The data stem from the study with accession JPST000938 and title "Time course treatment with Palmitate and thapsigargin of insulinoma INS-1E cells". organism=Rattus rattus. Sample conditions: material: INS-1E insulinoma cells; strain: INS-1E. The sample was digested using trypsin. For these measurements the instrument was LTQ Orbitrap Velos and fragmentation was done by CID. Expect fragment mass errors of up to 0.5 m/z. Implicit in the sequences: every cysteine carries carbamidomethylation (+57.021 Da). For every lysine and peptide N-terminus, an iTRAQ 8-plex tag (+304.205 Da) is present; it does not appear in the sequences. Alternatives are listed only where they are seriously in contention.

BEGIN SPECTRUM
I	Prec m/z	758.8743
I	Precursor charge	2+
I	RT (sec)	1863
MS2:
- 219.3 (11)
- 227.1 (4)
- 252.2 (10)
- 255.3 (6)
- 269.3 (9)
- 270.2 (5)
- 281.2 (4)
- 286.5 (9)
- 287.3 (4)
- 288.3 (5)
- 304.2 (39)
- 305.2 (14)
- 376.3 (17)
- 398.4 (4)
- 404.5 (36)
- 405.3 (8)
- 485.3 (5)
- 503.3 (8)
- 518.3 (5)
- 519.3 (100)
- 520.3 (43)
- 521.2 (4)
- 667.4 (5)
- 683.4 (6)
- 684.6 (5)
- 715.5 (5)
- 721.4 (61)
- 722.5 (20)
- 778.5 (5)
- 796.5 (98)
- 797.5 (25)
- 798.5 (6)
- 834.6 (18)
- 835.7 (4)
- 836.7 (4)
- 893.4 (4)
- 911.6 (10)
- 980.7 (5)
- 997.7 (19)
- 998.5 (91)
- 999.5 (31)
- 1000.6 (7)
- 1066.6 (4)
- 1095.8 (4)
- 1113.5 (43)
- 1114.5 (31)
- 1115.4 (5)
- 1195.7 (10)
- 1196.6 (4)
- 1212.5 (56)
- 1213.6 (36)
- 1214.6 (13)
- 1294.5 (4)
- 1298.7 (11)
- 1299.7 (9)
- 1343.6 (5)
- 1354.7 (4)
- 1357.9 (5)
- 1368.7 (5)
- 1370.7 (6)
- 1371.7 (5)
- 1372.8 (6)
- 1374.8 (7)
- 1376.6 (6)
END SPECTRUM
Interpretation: VDSDLYSEER, high, 99%
Elemental formula: C57[13C]7H101N16[15N]O25; Precursor error: -1.3 ppm; Matched intensity: 65%; Protein: Interferon gamma inducible protein, isoform CRA_a (Ifi47, A6HDU9); Neutral mass: 1515.734 Da; Order taken from the database: S7-E8, E9-R10
Annotation:
mz,ion
304.2,y2
376.3,a1
404.5,b1
405.3,b1 isotope
503.3,y4-NH3
519.3,b2
683.4,y5
721.4,b4
722.5,b4 isotope
778.5,y6-H2O
796.5,y6
797.5,y6 isotope
834.6,b5
835.7,b5 isotope
893.4,y7-H2O
911.6,y7
997.7,b6
998.5,y8
999.5,y8 isotope
1066.6,b7-H2O
1113.5,y9
1114.5,y9 isotope
1195.7,b8-H2O
1196.6,b8-H2O isotope